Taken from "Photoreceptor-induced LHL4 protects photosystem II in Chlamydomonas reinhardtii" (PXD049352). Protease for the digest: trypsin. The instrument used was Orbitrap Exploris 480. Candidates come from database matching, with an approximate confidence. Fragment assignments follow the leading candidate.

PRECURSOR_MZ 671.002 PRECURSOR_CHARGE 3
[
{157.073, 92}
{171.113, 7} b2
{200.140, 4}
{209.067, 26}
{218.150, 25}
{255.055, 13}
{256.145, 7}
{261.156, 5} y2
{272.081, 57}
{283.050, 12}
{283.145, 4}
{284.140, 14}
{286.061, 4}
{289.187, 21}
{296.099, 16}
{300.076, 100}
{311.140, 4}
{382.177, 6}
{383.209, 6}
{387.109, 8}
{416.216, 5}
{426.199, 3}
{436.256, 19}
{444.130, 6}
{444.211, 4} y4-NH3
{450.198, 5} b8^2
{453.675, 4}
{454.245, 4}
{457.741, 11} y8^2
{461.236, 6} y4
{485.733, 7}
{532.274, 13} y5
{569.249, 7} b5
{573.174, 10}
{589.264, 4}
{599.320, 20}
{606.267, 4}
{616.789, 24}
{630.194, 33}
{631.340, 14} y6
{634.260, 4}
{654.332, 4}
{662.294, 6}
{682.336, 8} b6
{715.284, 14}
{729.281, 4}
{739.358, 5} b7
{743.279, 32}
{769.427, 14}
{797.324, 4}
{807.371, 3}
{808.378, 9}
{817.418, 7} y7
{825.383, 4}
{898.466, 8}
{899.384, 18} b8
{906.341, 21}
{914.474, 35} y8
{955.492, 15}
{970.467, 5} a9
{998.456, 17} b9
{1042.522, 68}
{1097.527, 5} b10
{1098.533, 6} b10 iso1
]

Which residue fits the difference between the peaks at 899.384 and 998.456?
With a residue mass of 99.068, valine (V) matches the gap of 99.072.

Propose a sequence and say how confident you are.
AVC[+57.0215]THLGC[+57.0215]VVPWVAAENK
Probability: 0.99

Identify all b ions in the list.
b2, b5, b6, b7, b8, b9 and b10.

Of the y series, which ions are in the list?
y2, y4, y5, y6, y7 and y8.

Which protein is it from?
Cytochrome b6-f complex iron-sulfur subunit, chloroplastic (petC, P49728), residues 132 to 149.